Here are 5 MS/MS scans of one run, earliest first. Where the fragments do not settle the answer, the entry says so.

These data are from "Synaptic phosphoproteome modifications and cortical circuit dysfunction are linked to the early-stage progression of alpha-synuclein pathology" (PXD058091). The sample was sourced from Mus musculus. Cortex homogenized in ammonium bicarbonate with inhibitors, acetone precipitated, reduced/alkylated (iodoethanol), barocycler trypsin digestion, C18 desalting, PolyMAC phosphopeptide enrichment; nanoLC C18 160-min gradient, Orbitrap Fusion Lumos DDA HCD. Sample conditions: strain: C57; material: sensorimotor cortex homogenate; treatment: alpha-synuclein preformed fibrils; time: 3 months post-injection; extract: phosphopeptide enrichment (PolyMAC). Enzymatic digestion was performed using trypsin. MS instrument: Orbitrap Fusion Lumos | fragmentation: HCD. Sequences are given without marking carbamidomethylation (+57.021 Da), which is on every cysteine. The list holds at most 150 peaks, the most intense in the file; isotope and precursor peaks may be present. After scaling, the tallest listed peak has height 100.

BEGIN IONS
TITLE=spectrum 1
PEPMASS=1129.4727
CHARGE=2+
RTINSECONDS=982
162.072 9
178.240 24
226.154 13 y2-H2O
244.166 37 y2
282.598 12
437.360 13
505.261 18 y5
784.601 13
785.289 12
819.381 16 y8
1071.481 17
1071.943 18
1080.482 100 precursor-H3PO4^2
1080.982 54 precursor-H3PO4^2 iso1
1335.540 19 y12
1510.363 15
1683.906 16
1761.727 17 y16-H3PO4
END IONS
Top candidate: KAQAVS[+79.9663]EEEEEEEGQSSSPK
Match probability: 0.85
Alternatives: another sequence or form, probability 0.15

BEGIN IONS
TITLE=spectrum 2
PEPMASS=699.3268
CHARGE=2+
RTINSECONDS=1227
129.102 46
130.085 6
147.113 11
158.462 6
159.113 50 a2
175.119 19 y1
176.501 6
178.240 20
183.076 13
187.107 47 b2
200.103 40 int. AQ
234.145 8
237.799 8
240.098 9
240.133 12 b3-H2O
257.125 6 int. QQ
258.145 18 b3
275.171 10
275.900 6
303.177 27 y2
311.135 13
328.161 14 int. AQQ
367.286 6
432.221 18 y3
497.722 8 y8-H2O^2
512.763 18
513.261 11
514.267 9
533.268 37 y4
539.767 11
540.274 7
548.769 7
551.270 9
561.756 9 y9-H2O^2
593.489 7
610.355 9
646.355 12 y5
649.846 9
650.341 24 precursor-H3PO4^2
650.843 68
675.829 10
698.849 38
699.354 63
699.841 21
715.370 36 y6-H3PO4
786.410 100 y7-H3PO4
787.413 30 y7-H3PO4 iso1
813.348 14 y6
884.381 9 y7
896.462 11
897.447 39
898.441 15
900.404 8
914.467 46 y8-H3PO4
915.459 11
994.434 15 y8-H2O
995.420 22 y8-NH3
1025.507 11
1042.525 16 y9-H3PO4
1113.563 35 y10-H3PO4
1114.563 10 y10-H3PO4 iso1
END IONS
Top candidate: SVAQQAS[+79.9663]LTEQR
Match probability: 0.99

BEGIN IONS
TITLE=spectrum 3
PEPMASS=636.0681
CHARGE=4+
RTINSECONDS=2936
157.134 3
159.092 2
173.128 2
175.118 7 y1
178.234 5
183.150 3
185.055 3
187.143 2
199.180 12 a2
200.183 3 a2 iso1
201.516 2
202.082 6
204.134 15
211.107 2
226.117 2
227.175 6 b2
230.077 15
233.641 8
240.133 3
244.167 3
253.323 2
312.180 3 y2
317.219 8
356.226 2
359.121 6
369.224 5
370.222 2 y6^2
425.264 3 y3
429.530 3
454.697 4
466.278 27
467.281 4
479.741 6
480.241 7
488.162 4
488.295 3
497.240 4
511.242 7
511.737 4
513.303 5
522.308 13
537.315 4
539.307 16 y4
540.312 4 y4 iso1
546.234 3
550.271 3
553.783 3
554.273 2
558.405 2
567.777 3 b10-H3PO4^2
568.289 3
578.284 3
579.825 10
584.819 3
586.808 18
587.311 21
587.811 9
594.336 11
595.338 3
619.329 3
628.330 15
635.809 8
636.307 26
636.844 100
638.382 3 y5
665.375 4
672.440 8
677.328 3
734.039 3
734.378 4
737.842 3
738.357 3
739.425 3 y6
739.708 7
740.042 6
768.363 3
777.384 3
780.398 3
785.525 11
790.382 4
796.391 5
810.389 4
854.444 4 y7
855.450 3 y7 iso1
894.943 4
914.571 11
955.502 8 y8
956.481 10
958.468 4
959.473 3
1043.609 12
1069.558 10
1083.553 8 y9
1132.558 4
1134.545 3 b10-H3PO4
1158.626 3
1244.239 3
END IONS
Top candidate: ILATEDRS[+79.9663]EHLIQTDTVNLHR
Match probability: 0.55
Alternatives: ILAT[+79.9663]EDRSEHLIQTDTVNLHR, probability 0.45

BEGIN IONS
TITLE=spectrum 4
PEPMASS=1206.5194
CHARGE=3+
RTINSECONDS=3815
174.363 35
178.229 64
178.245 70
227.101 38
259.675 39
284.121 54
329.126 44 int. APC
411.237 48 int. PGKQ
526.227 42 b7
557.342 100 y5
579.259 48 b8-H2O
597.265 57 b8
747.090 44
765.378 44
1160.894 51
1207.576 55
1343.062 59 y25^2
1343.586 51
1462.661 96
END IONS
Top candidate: GGPEGGAAPAAPCAAGSGPADTEMEEVFDHGS[+79.9663]PGKQK
Match probability: 0.55
Alternatives: another sequence or form, probability 0.45

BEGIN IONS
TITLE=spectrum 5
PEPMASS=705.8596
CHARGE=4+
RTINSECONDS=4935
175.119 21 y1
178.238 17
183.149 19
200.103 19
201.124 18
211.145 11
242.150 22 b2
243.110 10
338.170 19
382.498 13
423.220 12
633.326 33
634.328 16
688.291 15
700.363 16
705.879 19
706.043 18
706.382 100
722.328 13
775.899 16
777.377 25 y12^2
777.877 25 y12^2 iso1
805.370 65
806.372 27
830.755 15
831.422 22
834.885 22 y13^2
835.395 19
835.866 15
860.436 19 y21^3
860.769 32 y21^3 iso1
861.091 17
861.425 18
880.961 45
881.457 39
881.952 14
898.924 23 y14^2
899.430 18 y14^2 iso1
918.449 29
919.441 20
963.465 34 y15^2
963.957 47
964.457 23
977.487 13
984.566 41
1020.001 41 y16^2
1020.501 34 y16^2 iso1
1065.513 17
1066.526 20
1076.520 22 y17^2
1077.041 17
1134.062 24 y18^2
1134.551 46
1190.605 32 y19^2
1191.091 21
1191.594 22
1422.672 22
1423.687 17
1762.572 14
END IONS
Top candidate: LQAQLDLIEKDYADRETQELWSR
Match probability: 0.90